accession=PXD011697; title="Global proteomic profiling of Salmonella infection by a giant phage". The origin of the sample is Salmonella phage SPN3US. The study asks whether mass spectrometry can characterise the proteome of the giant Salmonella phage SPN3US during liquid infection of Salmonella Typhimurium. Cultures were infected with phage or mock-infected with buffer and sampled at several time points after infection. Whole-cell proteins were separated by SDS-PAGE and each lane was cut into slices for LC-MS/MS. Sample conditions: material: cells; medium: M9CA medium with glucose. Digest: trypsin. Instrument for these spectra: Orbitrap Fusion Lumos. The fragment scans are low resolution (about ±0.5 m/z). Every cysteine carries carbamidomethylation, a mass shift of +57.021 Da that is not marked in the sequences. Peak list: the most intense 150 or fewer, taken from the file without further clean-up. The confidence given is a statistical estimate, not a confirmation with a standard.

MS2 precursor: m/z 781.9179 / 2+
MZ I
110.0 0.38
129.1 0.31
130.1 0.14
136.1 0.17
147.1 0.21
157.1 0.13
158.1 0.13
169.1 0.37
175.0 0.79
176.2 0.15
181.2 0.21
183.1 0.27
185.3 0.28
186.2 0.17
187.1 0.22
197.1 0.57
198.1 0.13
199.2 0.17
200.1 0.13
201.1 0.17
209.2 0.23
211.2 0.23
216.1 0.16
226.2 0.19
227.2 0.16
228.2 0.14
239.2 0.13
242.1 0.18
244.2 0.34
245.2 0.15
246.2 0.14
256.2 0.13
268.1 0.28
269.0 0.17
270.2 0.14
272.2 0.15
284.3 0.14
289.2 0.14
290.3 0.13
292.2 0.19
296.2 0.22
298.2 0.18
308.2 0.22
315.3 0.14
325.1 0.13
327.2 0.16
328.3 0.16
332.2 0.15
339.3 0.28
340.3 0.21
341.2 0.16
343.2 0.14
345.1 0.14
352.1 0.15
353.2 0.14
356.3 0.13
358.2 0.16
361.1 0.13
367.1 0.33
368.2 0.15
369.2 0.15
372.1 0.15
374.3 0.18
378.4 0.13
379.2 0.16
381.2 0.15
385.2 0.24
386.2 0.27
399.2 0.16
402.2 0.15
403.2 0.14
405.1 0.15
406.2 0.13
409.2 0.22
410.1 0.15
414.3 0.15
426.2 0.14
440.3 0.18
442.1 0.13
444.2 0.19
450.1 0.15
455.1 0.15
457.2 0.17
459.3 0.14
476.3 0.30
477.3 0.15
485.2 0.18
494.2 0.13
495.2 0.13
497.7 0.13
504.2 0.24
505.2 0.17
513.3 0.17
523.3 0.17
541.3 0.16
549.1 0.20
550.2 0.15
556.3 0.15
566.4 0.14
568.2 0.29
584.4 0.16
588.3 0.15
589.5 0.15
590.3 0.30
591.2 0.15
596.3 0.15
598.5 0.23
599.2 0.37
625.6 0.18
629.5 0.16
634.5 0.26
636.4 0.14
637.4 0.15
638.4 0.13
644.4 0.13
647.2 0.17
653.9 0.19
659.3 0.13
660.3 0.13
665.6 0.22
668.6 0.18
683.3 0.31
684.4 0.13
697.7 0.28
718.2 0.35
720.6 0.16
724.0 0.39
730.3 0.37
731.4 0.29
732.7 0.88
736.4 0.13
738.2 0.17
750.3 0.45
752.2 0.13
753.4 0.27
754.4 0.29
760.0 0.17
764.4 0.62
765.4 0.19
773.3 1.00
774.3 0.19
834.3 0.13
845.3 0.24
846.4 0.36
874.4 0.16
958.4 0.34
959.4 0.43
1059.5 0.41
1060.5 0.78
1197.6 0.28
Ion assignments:
175.0  y(1)
361.1  y(3)
588.3  y(5)
659.3  y(6)
730.3  y(7)
845.3  y(8)
958.4  y(9)
1059.5  y(10)
599.2  y(11)++
197.1  b(2)
296.2  b(3)
367.1  b(4)
504.2  b(5)
718.2  b(7)
157.1  y(1)-H2O
457.2  y(4)-NH3
169.1  a(2)
268.1  a(3)
110.0  immonium H
Top candidate: VPVAHTLDAANIADR, 99%
Precursor error: -0.0 ppm
Backbone bonds with an ion: 11 of 14
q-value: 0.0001
Stretches of unproven order: V1-P2, N11-I12, A13-D14